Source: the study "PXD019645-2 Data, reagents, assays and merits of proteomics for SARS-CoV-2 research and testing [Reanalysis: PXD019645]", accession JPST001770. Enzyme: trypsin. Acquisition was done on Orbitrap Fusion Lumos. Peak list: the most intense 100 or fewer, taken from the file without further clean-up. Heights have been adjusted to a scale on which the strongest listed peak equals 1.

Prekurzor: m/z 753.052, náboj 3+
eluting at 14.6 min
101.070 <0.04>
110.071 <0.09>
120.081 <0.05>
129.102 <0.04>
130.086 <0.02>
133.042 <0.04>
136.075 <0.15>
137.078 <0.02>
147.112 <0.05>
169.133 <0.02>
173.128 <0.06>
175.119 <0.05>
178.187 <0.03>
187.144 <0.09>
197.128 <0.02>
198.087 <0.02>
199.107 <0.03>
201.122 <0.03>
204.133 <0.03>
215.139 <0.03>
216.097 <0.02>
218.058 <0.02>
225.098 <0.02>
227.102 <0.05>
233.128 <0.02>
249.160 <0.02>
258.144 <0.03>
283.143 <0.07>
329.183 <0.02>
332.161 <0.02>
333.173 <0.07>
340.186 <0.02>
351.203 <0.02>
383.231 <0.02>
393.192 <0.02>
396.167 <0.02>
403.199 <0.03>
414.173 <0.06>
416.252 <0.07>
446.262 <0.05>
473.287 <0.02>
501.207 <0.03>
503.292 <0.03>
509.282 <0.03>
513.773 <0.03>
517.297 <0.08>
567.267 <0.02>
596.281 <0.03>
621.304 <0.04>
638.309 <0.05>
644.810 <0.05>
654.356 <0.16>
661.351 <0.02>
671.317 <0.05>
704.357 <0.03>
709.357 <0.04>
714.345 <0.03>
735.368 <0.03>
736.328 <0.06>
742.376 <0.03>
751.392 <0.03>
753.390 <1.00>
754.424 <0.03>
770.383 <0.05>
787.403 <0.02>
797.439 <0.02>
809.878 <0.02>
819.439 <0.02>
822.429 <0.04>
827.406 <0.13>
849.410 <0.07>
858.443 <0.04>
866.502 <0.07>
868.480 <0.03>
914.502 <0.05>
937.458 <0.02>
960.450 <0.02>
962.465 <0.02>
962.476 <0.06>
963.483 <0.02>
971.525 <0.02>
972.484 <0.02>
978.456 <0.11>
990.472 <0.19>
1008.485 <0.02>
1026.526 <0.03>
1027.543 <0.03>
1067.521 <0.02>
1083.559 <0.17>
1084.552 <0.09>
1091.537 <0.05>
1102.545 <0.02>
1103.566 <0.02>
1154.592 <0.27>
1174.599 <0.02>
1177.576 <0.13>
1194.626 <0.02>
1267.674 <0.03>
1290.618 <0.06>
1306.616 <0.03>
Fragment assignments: 147.112 y1 +K; 333.173 y3 +GE; 446.262 y4 +L; 517.297 y5 +A; 654.356 y6 +H; 866.502 y8 +LV; 1026.526 y9 +C(cam); 513.773 y9^2; 1083.559 y10 +G; 1154.592 y11 +A; 1267.674 y12 +L; 822.429 y16^2; 414.173 b3 +FEH; 501.207 b4 +S; 671.317 b6 +LG; 770.383 b7 +V; 827.406 b8 +G; 990.472 b9 +Y; 1103.566 b10 +L; 1174.599 b11 +A; 129.102 y1-H2O; 130.086 y1-NH3; 258.144 y2-H2O; 735.368 y14-H2O^2; 396.167 b3-H2O; 596.281 b5-H2O; 962.476 a9; 173.128 int(SL-CO); 201.122 int(SL); 218.058 int(GC(cam)); 225.098 int(HS); 110.071 H immonium; 120.081 F immonium; 133.042 C(cam) immonium; 136.075 Y immonium; 137.078 Y immonium M+1; 963.483 a9 M+1
Putative IDs: {"FEHSLGVGYLAGC(cam)LVHALGEK": "very strong, 99%"}
PTMs: carbamidomethylation on C13 | Share of listed intensity explained: 42% | Cleavages seen: 16 of 20 | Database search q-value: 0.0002 | Order not fixed by the main ion series: F1-H3, L14-V15, G19-E20